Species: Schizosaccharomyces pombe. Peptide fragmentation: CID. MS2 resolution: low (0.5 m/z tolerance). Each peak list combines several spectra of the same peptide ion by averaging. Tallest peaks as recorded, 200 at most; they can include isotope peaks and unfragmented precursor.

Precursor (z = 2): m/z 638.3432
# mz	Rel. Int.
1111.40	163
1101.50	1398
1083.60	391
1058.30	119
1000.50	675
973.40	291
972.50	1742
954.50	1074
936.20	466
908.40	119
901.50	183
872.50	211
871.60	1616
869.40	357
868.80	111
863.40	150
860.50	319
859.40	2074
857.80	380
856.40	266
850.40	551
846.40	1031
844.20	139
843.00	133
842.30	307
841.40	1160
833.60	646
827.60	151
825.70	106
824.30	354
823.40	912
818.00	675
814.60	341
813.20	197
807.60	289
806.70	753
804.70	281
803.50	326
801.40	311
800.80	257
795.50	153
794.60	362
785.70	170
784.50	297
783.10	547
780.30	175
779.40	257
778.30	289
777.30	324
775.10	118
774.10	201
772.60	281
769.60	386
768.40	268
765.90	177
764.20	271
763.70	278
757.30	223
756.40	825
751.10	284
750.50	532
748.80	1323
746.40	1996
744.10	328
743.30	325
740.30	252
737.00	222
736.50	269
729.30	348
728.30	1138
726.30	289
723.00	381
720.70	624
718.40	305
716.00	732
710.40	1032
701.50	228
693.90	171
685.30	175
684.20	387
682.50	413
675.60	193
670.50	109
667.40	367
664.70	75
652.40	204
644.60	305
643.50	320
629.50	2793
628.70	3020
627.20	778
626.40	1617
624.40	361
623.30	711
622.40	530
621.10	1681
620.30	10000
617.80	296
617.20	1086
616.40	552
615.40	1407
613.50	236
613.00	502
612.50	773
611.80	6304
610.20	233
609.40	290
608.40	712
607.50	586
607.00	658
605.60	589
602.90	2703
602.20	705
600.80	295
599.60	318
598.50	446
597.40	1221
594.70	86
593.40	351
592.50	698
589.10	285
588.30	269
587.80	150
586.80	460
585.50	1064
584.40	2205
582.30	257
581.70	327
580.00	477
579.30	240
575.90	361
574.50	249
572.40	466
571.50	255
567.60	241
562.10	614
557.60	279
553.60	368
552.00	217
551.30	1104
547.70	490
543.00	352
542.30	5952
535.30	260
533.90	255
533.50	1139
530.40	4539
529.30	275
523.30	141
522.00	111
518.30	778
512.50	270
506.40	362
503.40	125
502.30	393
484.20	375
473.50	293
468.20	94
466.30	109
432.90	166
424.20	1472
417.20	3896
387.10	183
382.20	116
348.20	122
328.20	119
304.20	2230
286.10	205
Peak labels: y2 = 304.20 | y3 = 417.20 | y4 = 530.40 | y6 = 756.40 | y7 = 871.60 | y8 = 1000.50 | y9++ = 551.30 | b7 = 746.40 | b8 = 859.40 | b9 = 972.50 | y5-NH3 = 626.40 | y9-H2O++ = 542.30 | b7-H2O = 728.30 | b8-H2O = 841.40 | b9-H2O = 954.50 | y9 or b10 = 1101.50 | b7-H2O isotope = 729.30 | y6 isotope = 757.30 | b8-H2O isotope = 842.30 | b8 isotope = 860.50 | y7 isotope = 872.50 | b9 isotope = 973.40
Ranked matches: {"SSTEDILLLER": "firm"}
Matched intensity: 30%
Bonds covered: 7 of 10
Source protein: Putative nicotinamide mononucleotide adenylyltransferase (SPAC694.03, Q9P7T7)